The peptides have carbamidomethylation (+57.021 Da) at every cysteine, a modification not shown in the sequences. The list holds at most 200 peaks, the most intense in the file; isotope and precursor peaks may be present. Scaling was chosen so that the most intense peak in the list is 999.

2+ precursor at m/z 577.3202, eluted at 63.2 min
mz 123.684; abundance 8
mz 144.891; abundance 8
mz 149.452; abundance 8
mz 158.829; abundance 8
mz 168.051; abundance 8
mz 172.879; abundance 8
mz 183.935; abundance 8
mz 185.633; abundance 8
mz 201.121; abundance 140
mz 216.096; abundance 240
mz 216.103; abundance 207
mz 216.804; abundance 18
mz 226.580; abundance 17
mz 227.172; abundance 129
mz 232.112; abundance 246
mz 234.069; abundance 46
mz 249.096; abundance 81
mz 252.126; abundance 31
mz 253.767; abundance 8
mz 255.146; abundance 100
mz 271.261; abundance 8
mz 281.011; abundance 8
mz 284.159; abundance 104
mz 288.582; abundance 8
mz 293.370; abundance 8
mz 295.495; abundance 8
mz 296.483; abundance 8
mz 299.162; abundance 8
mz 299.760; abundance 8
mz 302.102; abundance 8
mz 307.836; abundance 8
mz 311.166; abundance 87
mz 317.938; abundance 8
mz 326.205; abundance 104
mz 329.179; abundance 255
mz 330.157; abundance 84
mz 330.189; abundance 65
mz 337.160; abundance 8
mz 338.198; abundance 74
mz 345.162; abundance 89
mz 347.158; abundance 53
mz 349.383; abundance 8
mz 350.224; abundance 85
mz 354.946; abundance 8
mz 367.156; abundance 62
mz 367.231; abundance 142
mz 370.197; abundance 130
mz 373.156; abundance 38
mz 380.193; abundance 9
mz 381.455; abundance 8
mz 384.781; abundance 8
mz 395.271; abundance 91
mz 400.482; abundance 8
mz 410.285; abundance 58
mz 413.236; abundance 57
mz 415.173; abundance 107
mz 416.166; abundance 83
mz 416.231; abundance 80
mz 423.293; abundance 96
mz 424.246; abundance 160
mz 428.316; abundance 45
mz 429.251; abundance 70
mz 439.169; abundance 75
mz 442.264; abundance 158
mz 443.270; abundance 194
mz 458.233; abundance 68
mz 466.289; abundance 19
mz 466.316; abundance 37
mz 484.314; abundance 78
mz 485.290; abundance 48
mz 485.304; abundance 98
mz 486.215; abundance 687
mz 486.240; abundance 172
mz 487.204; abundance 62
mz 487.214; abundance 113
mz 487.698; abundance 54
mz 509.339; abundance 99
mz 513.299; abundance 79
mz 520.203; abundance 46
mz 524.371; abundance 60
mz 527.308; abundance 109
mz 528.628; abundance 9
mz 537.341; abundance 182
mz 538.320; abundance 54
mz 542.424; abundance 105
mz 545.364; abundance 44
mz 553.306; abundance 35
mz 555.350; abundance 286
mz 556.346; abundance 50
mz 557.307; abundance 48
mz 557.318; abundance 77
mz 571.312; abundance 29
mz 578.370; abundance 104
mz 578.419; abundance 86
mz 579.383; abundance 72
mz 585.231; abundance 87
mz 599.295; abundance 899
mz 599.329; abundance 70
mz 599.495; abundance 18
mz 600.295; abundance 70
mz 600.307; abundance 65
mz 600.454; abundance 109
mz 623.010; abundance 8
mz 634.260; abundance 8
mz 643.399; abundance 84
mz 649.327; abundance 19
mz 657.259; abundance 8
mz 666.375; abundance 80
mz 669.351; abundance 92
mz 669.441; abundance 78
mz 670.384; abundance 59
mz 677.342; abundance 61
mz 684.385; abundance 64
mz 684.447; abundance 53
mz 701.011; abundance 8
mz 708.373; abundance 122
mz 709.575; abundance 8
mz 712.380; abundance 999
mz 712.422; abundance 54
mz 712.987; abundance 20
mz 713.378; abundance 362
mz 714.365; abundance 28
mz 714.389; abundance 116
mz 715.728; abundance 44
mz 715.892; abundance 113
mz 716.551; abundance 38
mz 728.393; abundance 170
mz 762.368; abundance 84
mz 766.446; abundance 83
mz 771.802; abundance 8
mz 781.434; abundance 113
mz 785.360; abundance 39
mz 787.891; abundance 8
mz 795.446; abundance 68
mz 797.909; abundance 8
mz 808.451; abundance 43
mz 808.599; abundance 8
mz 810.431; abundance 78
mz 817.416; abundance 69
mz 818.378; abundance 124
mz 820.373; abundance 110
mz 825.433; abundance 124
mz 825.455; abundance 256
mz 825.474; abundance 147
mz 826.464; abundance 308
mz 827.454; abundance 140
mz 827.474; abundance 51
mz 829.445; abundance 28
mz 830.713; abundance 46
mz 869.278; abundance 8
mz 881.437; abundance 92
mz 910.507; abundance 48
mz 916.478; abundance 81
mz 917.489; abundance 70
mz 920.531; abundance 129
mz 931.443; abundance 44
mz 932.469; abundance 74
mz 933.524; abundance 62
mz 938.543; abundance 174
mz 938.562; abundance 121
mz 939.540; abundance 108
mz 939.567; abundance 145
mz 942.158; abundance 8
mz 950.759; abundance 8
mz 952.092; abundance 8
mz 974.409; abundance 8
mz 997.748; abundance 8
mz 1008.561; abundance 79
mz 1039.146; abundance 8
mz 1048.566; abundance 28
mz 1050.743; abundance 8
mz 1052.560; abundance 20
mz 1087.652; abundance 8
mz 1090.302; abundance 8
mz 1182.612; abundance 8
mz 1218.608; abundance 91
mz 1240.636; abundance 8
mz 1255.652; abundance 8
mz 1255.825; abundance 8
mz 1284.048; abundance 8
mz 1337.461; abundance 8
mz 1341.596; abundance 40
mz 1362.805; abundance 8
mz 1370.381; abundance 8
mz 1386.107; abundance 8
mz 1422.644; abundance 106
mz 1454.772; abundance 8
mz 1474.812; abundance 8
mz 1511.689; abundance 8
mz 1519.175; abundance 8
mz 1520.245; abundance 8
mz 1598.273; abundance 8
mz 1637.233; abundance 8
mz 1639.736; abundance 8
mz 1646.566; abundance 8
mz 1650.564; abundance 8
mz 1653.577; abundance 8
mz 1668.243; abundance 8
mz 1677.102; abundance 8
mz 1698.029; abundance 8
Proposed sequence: SQLLLLACVH
Match probability: 99%
Formula: C51H88N14O14S
Calculated mass: 1152.6325 Da
Mass error: -5.8 ppm
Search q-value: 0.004
Source protein: Endoplasmic reticulum aminopeptidase 1 (ERAP1, Q9NZ08)
Residues: 729-738
Species: Homo sapiens
Observed mass: 1152.626 Da
Annotated peaks:
712.380  y(6)
599.295  y(5)
486.215  y(4)
713.378  y(6) M+1
555.350  b(5)
329.179  b(3)
216.096  b(2)
537.341  b(5)-H2O
938.543  y(8)
442.264  b(4)
825.474  y(7)
487.214  y(4) M+1
939.540  y(8) M+1
415.173  y(3)
255.146  y(2)
311.166  b(3)-H2O
600.295  y(5) M+1
413.236  y(7)²⁺
538.320  b(5)-NH3

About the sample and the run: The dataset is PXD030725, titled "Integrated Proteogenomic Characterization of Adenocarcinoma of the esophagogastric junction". Sampled organism(s): Homo sapiens. Conditions of this sample: material: esophagogastric junction tissue. Proteins were subjected to digestion with trypsin. Instrument: autoflex.